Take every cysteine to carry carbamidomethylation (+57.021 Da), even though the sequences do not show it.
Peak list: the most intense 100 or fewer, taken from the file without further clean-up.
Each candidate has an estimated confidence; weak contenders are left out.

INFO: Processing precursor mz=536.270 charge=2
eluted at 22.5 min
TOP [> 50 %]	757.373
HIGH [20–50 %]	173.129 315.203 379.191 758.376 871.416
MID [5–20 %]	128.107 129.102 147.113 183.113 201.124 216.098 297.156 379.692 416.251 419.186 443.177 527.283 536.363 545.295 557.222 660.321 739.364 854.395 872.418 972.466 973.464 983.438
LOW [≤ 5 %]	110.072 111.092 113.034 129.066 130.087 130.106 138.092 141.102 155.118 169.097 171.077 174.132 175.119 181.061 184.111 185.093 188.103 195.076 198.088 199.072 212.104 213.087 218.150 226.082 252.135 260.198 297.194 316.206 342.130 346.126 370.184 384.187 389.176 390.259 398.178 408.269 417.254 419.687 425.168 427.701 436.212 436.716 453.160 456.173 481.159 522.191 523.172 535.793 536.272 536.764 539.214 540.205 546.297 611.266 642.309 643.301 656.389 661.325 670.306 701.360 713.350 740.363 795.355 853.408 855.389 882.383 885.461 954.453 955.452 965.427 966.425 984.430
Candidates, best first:
1. VTNPDETPAK, probability 99%
Elemental formula: C45H74N12O18; Calculated monoisotopic mass: 1070.5244 Da; Matched intensity: 80%; Backbone bonds with an ion: 9 of 9; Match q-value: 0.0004; Peptide ends: one end was not made by the enzyme
Peaks accounted for: y_1-H2O+ at 129.102, y_1-NH3+ at 130.087, y_1-H2O+ isotope at 130.106, internal PA-CO at 141.102, y_1+ at 147.113, internal PA at 169.097, a_2+ at 173.129, a_2+ isotope at 174.132, b_2-H2O+ at 183.113, internal PD-CO at 185.093, internal TN-CO at 188.103, internal TN-H2O at 198.088, b_2+ at 201.124, internal NP at 212.104, internal PD at 213.087, internal TN at 216.098, y_2+ at 218.150, b_3-H2O+ at 297.156, y_3-H2O+ at 297.194, y_3+ at 315.203, y_3+ isotope at 316.206, internal PDE at 342.130, internal DET at 346.126, y_7-H2O++ at 370.184, y_7++ at 379.191, y_7++ isotope at 379.692, y_4+ at 416.251, y_4+ isotope at 417.254, y_8-NH3++ at 427.701, y_8++ at 436.212, y_8++ isotope at 436.716, internal PDET at 443.177, internal NPDE at 456.173, y_5-H2O+ at 527.283, p++ at 536.272, y_5+ at 545.295, y_5+ isotope at 546.297, internal PDETPA at 611.266, y_6-H2O+ at 642.309, y_6-NH3+ at 643.301, y_6+ at 660.321, y_6+ isotope at 661.325, y_7-H2O+ at 739.364, y_7-H2O+ isotope at 740.363, y_7+ at 757.373, y_7+ isotope at 758.376, y_8-H2O+ at 853.408, b_8+ at 854.395, y_8+ at 871.416, y_8+ isotope at 872.418, y_9-H2O+ at 954.453, y_9-H2O+ isotope at 955.452, y_9+ at 972.466, y_9+ isotope at 973.464

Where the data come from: Source species: Danio rerio. Tissue lysis in NP-40 buffer, reduction/alkylation, protein aggregation capture on magnetic beads, trypsin/LysC digestion, C18 desalting; nanoLC 50 cm C18, 195 min gradient, Orbitrap Exploris 480 DDA Top15 HCD. Sample conditions: material: gut; genotype: wild type. The digesting enzyme was trypsin. Measured on Orbitrap Exploris 480 (HCD).